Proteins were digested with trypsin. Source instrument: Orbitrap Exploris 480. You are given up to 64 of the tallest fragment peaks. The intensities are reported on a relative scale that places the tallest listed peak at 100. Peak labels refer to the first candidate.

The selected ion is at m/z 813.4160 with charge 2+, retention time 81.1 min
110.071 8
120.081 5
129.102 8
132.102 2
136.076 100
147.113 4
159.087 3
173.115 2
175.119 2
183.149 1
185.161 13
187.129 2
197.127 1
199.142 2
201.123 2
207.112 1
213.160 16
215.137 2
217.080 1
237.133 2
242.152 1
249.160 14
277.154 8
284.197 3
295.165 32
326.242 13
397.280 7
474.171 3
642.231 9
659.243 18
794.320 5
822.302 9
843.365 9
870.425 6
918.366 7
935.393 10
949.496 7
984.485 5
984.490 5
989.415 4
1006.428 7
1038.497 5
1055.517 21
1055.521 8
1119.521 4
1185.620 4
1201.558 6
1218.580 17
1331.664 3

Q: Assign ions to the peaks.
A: 132.102 -> y(1), 136.076 -> imm. Y, 213.160 -> b(2), 277.154 -> y(2)-H2O, 284.197 -> internal VLA, 295.165 -> y(2), 326.242 -> b(3), 397.280 -> b(4), 659.243 -> internal PDNM[+15.9949]NA, 984.485 -> b(9), 1038.497 -> b(10)-NH3, 1055.517 -> b(10), 1201.558 -> b(11)-NH3, 1218.580 -> b(11), 1331.664 -> b(12)

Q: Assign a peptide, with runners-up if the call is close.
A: LVLAPDNM[+15.9949]NAYLYL (0.90) / LVLAP[+15.9949]DNMNAYLYL (0.10)
The fragments leave the site open.

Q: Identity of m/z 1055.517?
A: The ion b(10) accounts for m/z 1055.517: the first 10 residues (LVLAPDNMNA), charge 1+.

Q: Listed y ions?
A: y1 and y2.

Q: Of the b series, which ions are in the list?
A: b2, b3, b4, b9, b10, b11 and b12.

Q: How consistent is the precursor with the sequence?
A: The error is +0.2 ppm relative to the theoretical m/z of 813.4158.